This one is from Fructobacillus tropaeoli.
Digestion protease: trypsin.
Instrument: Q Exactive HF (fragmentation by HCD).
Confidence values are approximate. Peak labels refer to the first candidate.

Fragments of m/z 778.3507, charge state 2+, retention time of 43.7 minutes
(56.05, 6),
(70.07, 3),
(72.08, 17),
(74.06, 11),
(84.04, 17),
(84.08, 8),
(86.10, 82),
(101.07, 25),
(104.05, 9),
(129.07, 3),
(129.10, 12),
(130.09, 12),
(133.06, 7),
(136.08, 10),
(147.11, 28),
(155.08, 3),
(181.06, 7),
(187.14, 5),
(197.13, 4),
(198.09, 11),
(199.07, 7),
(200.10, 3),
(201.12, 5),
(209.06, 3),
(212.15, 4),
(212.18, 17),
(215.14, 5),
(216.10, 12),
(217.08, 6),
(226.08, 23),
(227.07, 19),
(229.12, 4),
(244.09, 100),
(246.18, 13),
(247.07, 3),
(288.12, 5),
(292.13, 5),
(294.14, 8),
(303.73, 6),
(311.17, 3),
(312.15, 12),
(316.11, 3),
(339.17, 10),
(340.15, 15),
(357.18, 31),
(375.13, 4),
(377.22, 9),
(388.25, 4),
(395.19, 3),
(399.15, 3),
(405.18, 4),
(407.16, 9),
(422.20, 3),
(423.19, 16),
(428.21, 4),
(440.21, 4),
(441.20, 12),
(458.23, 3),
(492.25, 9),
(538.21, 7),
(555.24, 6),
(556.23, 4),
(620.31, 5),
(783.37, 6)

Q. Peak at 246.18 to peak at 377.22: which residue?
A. A difference of 131.04 is observed; it matches methionine (M), residue mass 131.04.

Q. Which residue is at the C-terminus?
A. K, lysine.

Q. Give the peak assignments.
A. y1 +K at 147.11, y2 +V at 246.18, y3 +M at 377.22, y5 +QD at 620.31, y6 +Y at 783.37, b2 +QD at 244.09, b3 +L at 357.18, b4 +T at 458.23, y1-H2O at 129.10, y1-NH3 at 130.09, b2-H2O at 226.08, b2-NH3 at 227.07, b3-H2O at 339.17, b3-NH3 at 340.15, b4-H2O at 440.21, b4-NH3 at 441.20, b5-H2O at 555.24, b5-NH3 at 556.23, a1 at 101.07, a2 at 216.10, int(LT-CO) at 187.14, int(LT-H2O) at 197.13, int(TD-H2O) at 199.07, int(DL-CO) at 201.12, int(LT) at 215.14, int(TD) at 217.08, int(DL) at 229.12, int(DM) at 247.07, int(TDA) at 288.12, int(YQ) at 292.13, int(DAE) at 316.11, int(QDM) at 375.13, int(YQD) at 407.16, immonium V at 72.08, immonium T at 74.06, immonium E-H2O at 84.04, immonium K-NH3 at 84.08, immonium L/I at 86.10, immonium M at 104.05, immonium Y at 136.08

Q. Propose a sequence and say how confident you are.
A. QDLTDAEYQDMVK
ID confidence: very strong

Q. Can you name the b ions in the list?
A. b2, b3 and b4.

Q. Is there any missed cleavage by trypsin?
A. No missed sites.

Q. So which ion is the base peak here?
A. The peak at m/z 244.09 is b2: the first 2 residues (QD), charge 1+.

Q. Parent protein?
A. Glucose-6-phosphate 1-dehydrogenase (zwf, A0ABN9YYD4), residues 48 to 60.